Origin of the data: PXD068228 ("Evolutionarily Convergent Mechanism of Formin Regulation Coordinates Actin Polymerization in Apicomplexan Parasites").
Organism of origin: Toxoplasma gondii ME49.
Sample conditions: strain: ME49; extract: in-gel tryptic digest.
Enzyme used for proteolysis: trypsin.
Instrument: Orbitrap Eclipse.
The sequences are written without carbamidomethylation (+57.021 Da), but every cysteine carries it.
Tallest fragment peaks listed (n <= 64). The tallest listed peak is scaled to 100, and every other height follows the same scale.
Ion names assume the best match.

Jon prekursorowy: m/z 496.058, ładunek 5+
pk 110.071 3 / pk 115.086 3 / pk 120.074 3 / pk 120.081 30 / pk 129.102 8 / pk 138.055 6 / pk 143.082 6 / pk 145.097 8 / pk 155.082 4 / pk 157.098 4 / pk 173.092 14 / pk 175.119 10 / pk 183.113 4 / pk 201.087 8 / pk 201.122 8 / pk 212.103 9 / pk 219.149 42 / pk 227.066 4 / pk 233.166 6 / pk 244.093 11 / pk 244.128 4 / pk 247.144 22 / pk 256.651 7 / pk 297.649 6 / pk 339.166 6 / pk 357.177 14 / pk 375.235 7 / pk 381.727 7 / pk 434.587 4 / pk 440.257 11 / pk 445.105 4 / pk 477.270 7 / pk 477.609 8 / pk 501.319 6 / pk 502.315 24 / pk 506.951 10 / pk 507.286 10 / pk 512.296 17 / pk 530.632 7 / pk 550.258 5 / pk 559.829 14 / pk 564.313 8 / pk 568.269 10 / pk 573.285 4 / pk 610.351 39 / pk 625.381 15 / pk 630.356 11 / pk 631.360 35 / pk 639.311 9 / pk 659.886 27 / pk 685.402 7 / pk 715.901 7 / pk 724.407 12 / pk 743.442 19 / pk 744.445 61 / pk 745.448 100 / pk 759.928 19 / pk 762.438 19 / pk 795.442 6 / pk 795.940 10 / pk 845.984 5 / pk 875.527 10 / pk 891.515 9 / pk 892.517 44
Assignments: 110.071 [immonium H] | 175.119 [y1] | 227.066 [b2-NH3] | 244.093 [b2] | 244.128 [int(TAA)] | 256.651 [y4 2+] | 339.166 [b3-H2O] | 357.177 [b3] | 375.235 [y3] | 381.727 [y6 2+] | 440.257 [y11 3+] | 502.315 [y8 2+] | 506.951 [y13 3+] | 507.286 [y13 3+ iso1] | 512.296 [y4] | 530.632 [y14 3+] | 550.258 [b5-H2O] | 559.829 [y9 2+] | 564.313 [y15 3+] | 568.269 [b5] | 610.351 [y10 2+] | 625.381 [y5] | 639.311 [b6] | 659.886 [y11 2+] | 715.901 [y12-NH3 2+] | 724.407 [y12 2+] | 759.928 [y13 2+] | 762.438 [y6] | 795.442 [y14 2+] | 795.940 [y14 2+ iso1] | 875.527 [y7]
Best hit: QDLPNAM(+15.99)TAAEVTDKLHLHSIR
Estimated probability: 99%
Modifications: oxidation on M7 | Chemical formula: C105H174N32O35S | Calculated mass: 2475.2540 Da | Matched intensity: 41% | Cleavages seen: 18 of 21 | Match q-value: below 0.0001 | Protein match: ADP ribosylation factor ARF1 (ARF1, S8GTP2) | Protein positions: 499-520 | Taxon: Toxoplasma gondii | Observed mass: 2475.254 Da | Order not shown by the fragments: Q1-D2, P4-N5, S20-I21